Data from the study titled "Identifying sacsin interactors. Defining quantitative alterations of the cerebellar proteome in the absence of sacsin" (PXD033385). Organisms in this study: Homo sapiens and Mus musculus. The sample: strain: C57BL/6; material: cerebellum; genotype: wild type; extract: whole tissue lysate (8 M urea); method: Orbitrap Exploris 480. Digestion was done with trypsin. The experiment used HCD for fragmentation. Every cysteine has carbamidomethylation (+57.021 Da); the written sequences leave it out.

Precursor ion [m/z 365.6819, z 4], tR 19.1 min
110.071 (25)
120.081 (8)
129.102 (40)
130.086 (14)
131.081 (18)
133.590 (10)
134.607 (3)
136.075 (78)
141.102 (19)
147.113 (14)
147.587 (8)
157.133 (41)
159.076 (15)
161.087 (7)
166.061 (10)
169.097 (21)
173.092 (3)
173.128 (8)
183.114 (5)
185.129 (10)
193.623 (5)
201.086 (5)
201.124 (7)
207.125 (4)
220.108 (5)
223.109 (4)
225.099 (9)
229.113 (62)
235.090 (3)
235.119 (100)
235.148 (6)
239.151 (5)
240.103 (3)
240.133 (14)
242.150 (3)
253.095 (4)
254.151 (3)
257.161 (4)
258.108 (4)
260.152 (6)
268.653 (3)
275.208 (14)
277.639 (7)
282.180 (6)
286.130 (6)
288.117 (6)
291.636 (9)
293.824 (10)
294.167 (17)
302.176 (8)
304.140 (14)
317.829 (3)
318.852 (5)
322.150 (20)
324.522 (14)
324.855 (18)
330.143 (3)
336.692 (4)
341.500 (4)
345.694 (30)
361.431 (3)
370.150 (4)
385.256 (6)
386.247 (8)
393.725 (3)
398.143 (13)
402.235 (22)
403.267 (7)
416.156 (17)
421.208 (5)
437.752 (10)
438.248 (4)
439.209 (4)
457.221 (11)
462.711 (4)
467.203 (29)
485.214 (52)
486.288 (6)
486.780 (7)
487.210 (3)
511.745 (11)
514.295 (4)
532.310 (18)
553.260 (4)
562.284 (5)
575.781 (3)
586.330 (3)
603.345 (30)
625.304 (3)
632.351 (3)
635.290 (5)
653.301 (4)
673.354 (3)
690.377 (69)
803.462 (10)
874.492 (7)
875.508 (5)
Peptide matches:
  RHLEFSHDQYK	0.95
Modified residues: none
Monoisotopic mass: 1458.7004 Da
Precursor error: -1.3 ppm
Matched intensity: 20%
Bond coverage: 6 of 10
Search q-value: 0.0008
Protein: N-acetylneuraminate-9-phosphate synthase (Nans, Q99J77)
Taxon: Mus musculus
Residues the ladder does not order: R1-H2, L3-E4, F5-H7
Peak labels: 136.075 = imm Y | 129.102 = y1-H2O | 110.071 = imm H | 294.167 = b2 | 147.113 = y1 | 130.086 = y1-NH3 | 511.745 = b8^2 | 147.587 = b2^2 | 120.081 = imm F | 421.208 = y3-NH3 | 553.260 = y4 | 462.711 = y7^2 | 341.500 = b8^3 | 268.653 = b4^2 | 361.431 = prec-NH3^4 | 575.781 = b9^2
Another precursor seems to contribute: PHSYPALSAEQKK, 4+, precursor 364.69. Ions: 235.119 = b2 | 275.208 = y2 | 322.150 = b3 | 403.267 = y3 | 485.214 = b4 | 532.310 = y4 | 603.345 = y5 | 653.301 = b6 | 690.377 = y6 | 803.462 = y7